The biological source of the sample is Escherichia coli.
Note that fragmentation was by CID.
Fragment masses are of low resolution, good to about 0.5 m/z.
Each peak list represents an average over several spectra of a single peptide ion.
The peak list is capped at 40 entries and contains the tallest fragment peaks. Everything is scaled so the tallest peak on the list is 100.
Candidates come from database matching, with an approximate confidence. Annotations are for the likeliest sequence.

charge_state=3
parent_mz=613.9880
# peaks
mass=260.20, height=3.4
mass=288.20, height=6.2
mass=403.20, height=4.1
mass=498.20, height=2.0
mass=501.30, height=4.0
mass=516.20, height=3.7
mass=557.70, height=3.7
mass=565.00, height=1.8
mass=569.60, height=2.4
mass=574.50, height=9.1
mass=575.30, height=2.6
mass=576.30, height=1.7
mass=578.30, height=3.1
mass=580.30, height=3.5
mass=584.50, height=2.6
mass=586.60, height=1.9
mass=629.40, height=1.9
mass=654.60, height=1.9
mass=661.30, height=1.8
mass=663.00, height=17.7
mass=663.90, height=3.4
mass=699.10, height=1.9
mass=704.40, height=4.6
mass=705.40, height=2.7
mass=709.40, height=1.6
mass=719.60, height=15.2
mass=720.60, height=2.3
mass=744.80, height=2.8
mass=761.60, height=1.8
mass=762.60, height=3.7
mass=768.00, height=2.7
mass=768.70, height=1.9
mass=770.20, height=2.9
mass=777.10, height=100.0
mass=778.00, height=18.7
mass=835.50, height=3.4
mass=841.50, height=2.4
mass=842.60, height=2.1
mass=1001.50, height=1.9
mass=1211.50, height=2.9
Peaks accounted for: 260.20 -> a2 | 288.20 -> b2 | 403.20 -> b3 | 501.30 -> y8^2+ | 516.20 -> b4 | 557.70 -> y9^2+ | 574.50 -> y14-18^3+ | 663.00 -> y11^2+ | 704.40 -> y6 | 705.40 -> y6 M+1 | 719.60 -> y12^2+ | 768.00 -> y13-18^2+ | 777.10 -> y13^2+ | 841.50 -> y7 | 1001.50 -> y8 | 1211.50 -> y10
Top hit: TWDLIPLC[Carbamidomethyl]HPLM[Oxidation]LSK (0.99)
Mods: carbamidomethylation on C8 and oxidation on M12 | Chemical formula: C84H134N20O22S2 | Theoretical neutral mass: 1838.9423 Da | Matched intensity: 72% | Protein match: Cyclic pyranopterin monophosphate synthase (moaC, P0A738) | Position in protein: 69-83 | Organism: Escherichia coli